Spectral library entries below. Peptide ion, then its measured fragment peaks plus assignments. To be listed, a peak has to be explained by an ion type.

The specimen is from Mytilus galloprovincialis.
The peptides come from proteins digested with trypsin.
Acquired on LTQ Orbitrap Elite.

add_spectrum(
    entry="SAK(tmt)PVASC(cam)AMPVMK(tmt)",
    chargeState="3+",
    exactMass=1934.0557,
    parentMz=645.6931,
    mz=[104.0523,133.0432,159.0765,230.1701,268.1657,319.1074,376.2759,488.3393,507.3162,516.3342,606.3843,613.3851,684.4630,703.4374,712.4557,783.4928,852.5150,870.5275,1101.5826],
    intensity=[37,96,31,999,143,58,347,116,530,721,265,31,83,762,150,129,51,57,32],
    assignment=["imm(M)","imm(C(cam))","b2","tag ion","int PVA","int ASC(cam)","y1","a3","y2","b3","y3","b4","a5","y4","b5","b6","b7-H2O","b7","b9"]
)
Conf.: almost certain

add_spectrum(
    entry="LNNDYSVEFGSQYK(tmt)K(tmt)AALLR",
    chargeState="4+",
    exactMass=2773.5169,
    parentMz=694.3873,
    mz=[120.0810,136.0758,158.0926,175.1191,200.1395,211.1084,228.1347,230.1706,316.1508,344.1205,348.1198,366.1301,472.3259,543.3621,1420.9427,1636.0312,1676.0323,1693.0417,1823.0955,1840.1204,1951.1522,1969.1643,2068.2305,2155.2632],
    intensity=[107,634,57,369,103,174,254,397,88,164,168,57,76,134,104,105,101,628,87,728,153,999,338,324],
    assignment=["imm(F)","imm(Y)","y1-NH3","y1","a2","b2-NH3","b2","tag ion","int SVE","int NND","int DYS-H2O","int DYS","y4","y5","y8","y10","y11-NH3","y11","y12-NH3","y12","y13-H2O","y13","y14","y15"]
)
Conf.: almost certain